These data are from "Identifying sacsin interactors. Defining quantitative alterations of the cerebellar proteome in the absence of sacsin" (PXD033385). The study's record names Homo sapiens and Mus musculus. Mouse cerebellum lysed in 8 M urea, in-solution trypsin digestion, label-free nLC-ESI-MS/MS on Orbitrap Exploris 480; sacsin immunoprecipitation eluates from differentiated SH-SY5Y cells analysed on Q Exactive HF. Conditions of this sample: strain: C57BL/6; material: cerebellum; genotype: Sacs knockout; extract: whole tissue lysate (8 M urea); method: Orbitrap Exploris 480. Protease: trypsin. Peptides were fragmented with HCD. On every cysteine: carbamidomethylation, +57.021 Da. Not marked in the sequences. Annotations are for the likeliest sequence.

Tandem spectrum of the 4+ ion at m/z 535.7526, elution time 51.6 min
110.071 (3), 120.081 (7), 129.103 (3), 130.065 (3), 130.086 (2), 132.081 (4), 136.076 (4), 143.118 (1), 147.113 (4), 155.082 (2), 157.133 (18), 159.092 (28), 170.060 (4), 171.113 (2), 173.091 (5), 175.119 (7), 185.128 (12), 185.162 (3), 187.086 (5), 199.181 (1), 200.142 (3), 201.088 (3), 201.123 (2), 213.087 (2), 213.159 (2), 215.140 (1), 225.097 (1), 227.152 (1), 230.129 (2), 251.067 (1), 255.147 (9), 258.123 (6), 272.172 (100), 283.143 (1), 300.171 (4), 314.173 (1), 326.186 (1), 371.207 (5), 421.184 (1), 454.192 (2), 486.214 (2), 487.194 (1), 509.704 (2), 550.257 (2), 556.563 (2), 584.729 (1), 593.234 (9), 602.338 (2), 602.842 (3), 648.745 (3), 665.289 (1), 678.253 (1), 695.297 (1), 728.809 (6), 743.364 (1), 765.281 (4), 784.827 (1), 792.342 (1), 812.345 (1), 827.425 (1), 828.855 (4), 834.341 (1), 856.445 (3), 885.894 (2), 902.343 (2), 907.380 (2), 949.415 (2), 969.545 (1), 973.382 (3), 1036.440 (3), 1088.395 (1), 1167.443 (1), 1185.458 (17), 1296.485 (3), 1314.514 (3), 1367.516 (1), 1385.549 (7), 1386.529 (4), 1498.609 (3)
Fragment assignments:
y1: 175.119
y2: 272.172
y4: 550.257
y5: 665.289
y7: 949.415
y8: 1036.440
y12^2: 728.809
y12^3: 486.214
y14^2: 828.855
b2: 185.128
b3: 371.207
y2-17: 255.147
y13-17^2: 784.827
a2: 157.133
int. AE-28: 173.091
int. AE: 201.088
int. PD: 213.087
int. HS: 225.097
int. AW-28: 230.129
int. AW: 258.123
int. WL: 300.171
int. LAE: 314.173
int. PDAH: 421.184
int. SHFD: 487.194
Imm-H: 110.071
Imm-F: 120.081
Imm-Y: 136.076
Imm-W: 159.092
Assignment: LAWLAEPDAHSHFDYDPR
Confidence in the match: confident, 99%
Modifications: none
Formula: C98H134N26O29
Precursor error: +0.1 ppm
Bond coverage: 10 of 17
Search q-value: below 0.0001